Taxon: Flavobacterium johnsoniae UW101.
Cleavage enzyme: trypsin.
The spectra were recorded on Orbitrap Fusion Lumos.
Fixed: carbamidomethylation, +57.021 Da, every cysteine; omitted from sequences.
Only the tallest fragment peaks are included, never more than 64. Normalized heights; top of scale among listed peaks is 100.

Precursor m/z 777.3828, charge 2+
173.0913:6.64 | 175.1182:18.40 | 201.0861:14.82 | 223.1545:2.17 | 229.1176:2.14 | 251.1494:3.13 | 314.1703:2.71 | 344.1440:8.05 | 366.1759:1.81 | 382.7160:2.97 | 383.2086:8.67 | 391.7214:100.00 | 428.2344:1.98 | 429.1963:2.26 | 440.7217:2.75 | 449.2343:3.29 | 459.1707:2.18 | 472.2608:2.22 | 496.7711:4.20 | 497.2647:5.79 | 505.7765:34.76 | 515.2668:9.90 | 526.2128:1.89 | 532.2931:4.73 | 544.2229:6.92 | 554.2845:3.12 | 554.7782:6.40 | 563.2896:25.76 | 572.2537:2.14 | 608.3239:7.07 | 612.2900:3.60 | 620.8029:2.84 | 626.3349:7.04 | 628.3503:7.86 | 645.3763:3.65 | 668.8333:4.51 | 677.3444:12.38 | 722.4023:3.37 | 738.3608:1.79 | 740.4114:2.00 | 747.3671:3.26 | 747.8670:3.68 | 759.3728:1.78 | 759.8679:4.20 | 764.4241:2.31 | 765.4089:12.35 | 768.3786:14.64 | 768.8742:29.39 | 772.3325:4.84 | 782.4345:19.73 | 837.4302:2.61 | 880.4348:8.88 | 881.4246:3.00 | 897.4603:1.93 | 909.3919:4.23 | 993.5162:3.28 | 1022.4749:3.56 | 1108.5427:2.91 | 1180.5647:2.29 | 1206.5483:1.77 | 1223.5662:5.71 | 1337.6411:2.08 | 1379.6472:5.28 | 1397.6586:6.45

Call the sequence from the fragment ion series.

Neutral mass 1552.751 Da (precursor m/z 777.3828, 2+).

We read the y series from the C-terminus, starting from water plus a proton (19.018):
y1 175.1182: +156.1004 = R
y? 532.2931: +357.1749 = an unresolved gap
y? 645.3763: +113.0832 = L/I
y? 782.4345: +137.0582 = H
y? 897.4603: +115.0258 = D
Last y -> MH+ (whole peptide): 656.30 = an unresolved gap

b series from the N-terminal end, starting value H+ (1.007):
b2 201.0861: +200.0788 = tentatively A + E, order unknown
b3 314.1703: +113.0842 = L/I
b4 429.1963: +115.0260 = D
b5 544.2229: +115.0266 = D
b7 772.3325: +228.1096 = tentatively D + L/I, or E + V, or M + P, order unknown
b8 909.3919: +137.0594 = H
b9 1022.4749: +113.0830 = L/I
b? 1379.6472: +357.1723 = an unresolved gap
From the end of the b ladder to the whole peptide (MH+, less water): 156.10 = R

Given the precursor mass, the b ion at 544.2229 and the y ion at 897.4603 break bonds that are 113.08 apart: L/I

Putting the steps together: (200.0788 Da)LDDLDHL(357.1723 Da)R. This is not a full sequence. L is written for L/I.

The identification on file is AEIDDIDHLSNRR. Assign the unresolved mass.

- AE: calculated 200.080, observed 200.0788
- SNR: calculated 357.176, observed 357.1723
Calculated mass 1552.759 Da; observed 1552.751 Da.

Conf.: 0.99
Fragment assignments: y1 = 175.1182; y4 = 532.2931; y5 = 645.3763; y6 = 782.4345; y6^2 = 391.7214; y7 = 897.4603; y7^2 = 449.2343; y8^2 = 505.7765; y9^2 = 563.2896; y10^2 = 620.8029; y11^2 = 677.3444; b2 = 201.0861; b3 = 314.1703; b4 = 429.1963; b5 = 544.2229; b7 = 772.3325; b8 = 909.3919; b9 = 1022.4749; b12 = 1379.6472; y3-NH3 = 428.2344; y4-NH3 = 515.2668; y5-NH3 = 628.3503; y6-H2O = 764.4241; y6-NH3 = 765.4089; y6-H2O^2 = 382.7160; y6-NH3^2 = 383.2086; y7-NH3 = 880.4348; y7-NH3^2 = 440.7217; y8-NH3 = 993.5162; y8-H2O^2 = 496.7711; y8-NH3^2 = 497.2647; y9-NH3 = 1108.5427; y9-H2O^2 = 554.2845; y9-NH3^2 = 554.7782; y11-NH3^2 = 668.8333; b5-H2O = 526.2128; a2 = 173.0913; prec-H2O^2 = 768.3786; prec-NH3^2 = 768.8742; internal HL-CO = 223.1545; internal ID = 229.1176; internal HL = 251.1494; internal IDD = 344.1440; internal IDH = 366.1759; internal DDID = 459.1707